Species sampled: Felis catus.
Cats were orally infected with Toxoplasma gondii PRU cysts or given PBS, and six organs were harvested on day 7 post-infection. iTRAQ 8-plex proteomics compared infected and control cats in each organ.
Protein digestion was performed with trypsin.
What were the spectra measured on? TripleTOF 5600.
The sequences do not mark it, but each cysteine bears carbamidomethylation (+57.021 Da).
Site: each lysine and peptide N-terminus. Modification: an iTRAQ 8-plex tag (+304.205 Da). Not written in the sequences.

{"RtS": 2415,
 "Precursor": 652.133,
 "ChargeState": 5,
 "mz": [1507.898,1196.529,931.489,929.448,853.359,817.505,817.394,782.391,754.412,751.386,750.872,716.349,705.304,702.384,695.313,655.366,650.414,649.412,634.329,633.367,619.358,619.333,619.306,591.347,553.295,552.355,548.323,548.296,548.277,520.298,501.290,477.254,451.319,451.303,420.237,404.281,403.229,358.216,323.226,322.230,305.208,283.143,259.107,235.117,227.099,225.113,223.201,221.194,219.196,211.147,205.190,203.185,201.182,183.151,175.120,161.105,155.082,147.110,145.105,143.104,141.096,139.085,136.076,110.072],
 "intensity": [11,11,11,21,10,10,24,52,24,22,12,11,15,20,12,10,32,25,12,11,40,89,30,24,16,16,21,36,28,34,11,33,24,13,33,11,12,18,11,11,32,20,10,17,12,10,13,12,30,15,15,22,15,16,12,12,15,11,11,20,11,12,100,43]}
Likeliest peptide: DGAAYFYGPIFIHPEETEHEPTK, 0.90
Modifications: only the fixed ones | Formula: C137[13C]14H218N34[15N]2O44 | Monoisotopic mass: 3255.6338 Da | Intensity explained: 41% | Protein: Polybromo 1 (PBRM1, A0ABI8AAG4) | Position in protein: 1206-1228 | Organism: Felis catus | Observed mass: 3255.629 Da | Order not fixed by the main ion series: Y7-H13, P14-E20
Interpreted peaks:
136.076 immonium Y
619.333 b4
782.391 b5
110.072 immonium H
548.296 b3
520.298 a3
477.254 b2
420.237 b1
305.208 tag ion
649.412 y3
451.319 y1
929.448 b6
552.355 y2
750.872 y10^2